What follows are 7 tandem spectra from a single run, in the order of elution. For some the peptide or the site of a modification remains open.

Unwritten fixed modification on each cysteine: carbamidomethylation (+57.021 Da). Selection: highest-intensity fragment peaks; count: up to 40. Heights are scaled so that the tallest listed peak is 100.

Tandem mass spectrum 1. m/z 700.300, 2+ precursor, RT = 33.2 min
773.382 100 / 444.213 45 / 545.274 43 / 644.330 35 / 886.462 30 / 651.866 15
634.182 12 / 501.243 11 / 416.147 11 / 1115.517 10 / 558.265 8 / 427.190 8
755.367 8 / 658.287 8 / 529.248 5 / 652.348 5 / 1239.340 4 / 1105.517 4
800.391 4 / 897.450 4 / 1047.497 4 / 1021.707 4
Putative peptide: SVS(ph)CIEVTPGDR
Conf.: 90%
Competing matches: S(ph)VSCIEVTPGDR [10%]
Mods: phosphorylation on S3; Monoisotopic mass: 1398.5850 Da; Matched intensity: 79%; Residues whose order the peaks leave open: S1-C4, P9-R12
Marked peaks for the leading candidate:
y7: 773.382
y4: 444.213
y5: 545.274
y6: 644.330
y8: 886.462
y10-H3PO4: 1115.517
y10-H3PO4(2+): 558.265
y4-NH3: 427.190
y7-H2O: 755.367
b6-H3PO4: 658.287
b5-H3PO4: 529.248

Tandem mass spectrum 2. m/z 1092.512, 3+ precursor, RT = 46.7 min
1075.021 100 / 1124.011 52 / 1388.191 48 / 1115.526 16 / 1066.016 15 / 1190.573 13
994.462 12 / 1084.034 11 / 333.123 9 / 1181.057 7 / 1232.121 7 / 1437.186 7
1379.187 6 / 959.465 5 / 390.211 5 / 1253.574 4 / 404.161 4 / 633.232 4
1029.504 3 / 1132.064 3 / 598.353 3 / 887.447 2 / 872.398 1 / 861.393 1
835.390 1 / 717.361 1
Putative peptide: M(ox)GQAPSQSLLPPAQDQPRS(ph)PVPSAFSDQSR
Conf.: 60%
Marked peaks:
y20-H3PO4(2+): 1075.021
y20(2+): 1124.011
y11: 1190.573
y9: 994.462
b3: 333.123
b22-H2O(2+): 1181.057
y3: 390.211
b4: 404.161
b10: 1029.504
y15-NH3(2+): 861.393

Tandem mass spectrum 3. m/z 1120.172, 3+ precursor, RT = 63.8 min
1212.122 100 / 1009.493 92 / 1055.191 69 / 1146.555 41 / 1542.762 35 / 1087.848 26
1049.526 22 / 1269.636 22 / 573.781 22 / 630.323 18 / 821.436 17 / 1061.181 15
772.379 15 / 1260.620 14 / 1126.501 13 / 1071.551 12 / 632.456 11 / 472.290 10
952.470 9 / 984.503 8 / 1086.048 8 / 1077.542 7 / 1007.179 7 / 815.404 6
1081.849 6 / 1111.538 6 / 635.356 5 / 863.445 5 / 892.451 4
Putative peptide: SGS(ph)TES(ph)LNPRPQTTISPADLHGMWYPTVR
Conf.: 15%
Competing matches: S(ph)GSTES(ph)LNPRPQTTISPADLHGMWYPTVR [15%]; S(ph)GS(ph)TESLNPRPQTTISPADLHGMWYPTVR [15%]; SGST(ph)ES(ph)LNPRPQTTISPADLHGMWYPTVR [10%]
Marked peaks for the leading candidate:
y21(2+): 1212.122
y8: 1009.493
y9: 1146.555
y13: 1542.762
y9(2+): 573.781
y10(2+): 630.323
y6: 821.436
y22-NH3(2+): 1260.620
y4: 472.290
y7: 952.470
y14(2+): 815.404
y5: 635.356

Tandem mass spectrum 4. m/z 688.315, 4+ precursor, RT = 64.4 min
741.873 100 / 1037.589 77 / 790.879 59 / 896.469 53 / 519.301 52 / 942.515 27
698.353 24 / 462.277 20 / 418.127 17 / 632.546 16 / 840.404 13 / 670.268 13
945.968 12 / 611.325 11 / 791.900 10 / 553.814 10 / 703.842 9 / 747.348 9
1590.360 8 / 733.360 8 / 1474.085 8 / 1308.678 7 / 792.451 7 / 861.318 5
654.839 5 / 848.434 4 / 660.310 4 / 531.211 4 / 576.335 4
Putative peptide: (ac)-MEDLDQSPLVSSSDS(ph)PPRPQPAFK
Conf.: 90%
Mods: acetylation on the N-terminus and phosphorylation on S15; Monoisotopic mass: 2749.2306 Da; Matched intensity: 69%; Residues whose order the peaks leave open: M1-D3, D5-S7, P8-L9, V10-S11, D14-S15, P16-Q20, P21-K24
Marked peaks:
y14-H3PO4(2+): 741.873
y9: 1037.589
y17-H3PO4(2+): 896.469
y9(2+): 519.301
y13-H3PO4(2+): 698.353
y4: 462.277
b3: 418.127
y15(2+): 840.404
y11-H3PO4(2+): 611.325
y10-H3PO4(2+): 553.814
y13(2+): 747.348
y12-H3PO4: 1308.678
b7: 861.318
y12-H3PO4(2+): 654.839
y11(2+): 660.310
b4: 531.211

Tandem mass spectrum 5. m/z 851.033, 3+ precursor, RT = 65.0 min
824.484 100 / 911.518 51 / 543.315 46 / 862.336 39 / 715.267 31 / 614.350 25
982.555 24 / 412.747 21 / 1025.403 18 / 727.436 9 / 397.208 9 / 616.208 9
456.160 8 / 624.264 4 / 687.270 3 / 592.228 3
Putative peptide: AGS(ph)EECVFYTDETASPLAPDLAK
Conf.: 90%
Mods: phosphorylation on S3; Monoisotopic mass: 2550.0873 Da; Matched intensity: 95%; Residues whose order the peaks leave open: A1-T13, P19-K23
Marked peaks:
y8: 824.484
y9: 911.518
y5: 543.315
b8-H3PO4: 862.336
b7-H3PO4: 715.267
y6: 614.350
y10: 982.555
y8(2+): 412.747
b9-H3PO4: 1025.403
y7: 727.436
internal-LAPD: 397.208
b6-H3PO4: 616.208

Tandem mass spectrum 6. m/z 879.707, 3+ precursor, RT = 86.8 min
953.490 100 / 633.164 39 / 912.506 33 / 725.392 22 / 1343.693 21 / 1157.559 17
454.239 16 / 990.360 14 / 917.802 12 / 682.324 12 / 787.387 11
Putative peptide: QTEVETVMS(ph)EVS(ph)GFPMPQLDPR
Conf.: 40%
Marked peaks:
y8: 953.490
y6: 725.392
y10: 1157.559
internal-PMPQLD: 682.324
b7: 787.387

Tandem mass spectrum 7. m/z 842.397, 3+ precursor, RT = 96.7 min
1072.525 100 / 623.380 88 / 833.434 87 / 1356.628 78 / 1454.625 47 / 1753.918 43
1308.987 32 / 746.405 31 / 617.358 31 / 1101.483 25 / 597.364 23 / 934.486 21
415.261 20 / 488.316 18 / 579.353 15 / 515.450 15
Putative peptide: SILTSLLLNSS(ph)QSS(ph)TSEETVLR
Conf.: 25%
Competing matches: SILTSLLLNSSQS(ph)S(ph)TSEETVLR [15%]; SILTS(ph)LLLNSSQSS(ph)TSEETVLR [15%]; SILTSLLLNS(ph)SQSS(ph)TSEETVLR [10%]
Marked peaks for the leading candidate:
y7: 833.434
y6: 746.405
y5: 617.358
y9: 1101.483
b6-H2O: 597.364
y8: 934.486
b4: 415.261
y4: 488.316

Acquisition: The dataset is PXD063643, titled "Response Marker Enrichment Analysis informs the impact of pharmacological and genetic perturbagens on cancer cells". The sample originates from Homo sapiens. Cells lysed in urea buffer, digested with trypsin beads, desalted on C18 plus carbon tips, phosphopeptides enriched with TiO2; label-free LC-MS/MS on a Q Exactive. Conditions of this sample: strain: HL-60; material: acute myeloid leukaemia cell line cells; health: acute myeloid leukaemia; treatment: cytarabine; dose: 2 µM; time: 2 h; extract: phosphopeptide enrichment (TiO2). Proteins were proteolysed with trypsin. Spectra were acquired on Q Exactive.